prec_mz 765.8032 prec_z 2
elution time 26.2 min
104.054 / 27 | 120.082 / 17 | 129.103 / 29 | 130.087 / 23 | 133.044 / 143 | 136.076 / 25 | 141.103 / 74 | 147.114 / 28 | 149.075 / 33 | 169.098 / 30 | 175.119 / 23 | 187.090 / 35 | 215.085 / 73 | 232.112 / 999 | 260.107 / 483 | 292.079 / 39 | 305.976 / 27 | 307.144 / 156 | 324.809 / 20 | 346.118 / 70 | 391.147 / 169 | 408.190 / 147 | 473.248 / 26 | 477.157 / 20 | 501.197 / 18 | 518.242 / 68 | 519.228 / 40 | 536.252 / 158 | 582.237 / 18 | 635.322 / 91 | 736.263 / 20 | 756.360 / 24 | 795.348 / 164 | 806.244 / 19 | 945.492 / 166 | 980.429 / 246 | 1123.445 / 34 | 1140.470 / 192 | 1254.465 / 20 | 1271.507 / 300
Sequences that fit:
1. C(cam)VMC(cam)GQC(cam)VQTC(cam)K, secure
Molecular formula: C57H99N19O20S5
Calculated mass: 1529.5917 Da
Mass error: +0.1 ppm
Matched intensity: 85%
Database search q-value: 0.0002
Organism: Clostridioides difficile
Measured neutral mass: 1529.592 Da
Order not fixed by the main ion series: C1-V2, G5-Q6
Interpreted peaks: 147.114 = y1 | 307.144 = y2 | 408.190 = y3 | 536.252 = y4 | 635.322 = y5 | 795.348 = y6 | 980.429 = y8 | 1140.470 = y9 | 1271.507 = y10 | 260.107 = b2 | 391.147 = b3 | 736.263 = b6 | 129.103 = y1-H2O | 130.087 = y1-NH3 | 518.242 = y4-H2O | 519.228 = y4-NH3 | 1123.445 = y9-NH3 | 1254.465 = y10-NH3 | 133.044 = a1 | 232.112 = a2 | 292.079 = internal-MC(cam) | 346.118 = internal-C(cam)GQ | 477.157 = internal-MC(cam)GQ | 104.054 = imm M

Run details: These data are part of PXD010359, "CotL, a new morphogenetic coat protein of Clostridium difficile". Derived from Clostridioides difficile 630. Recorded for this sample: strain: 630; material: spores; extract: total spore proteins, urea 8 M. Protein cleavage by trypsin. Precursors were fragmented using HCD; instrument: Q Exactive HF.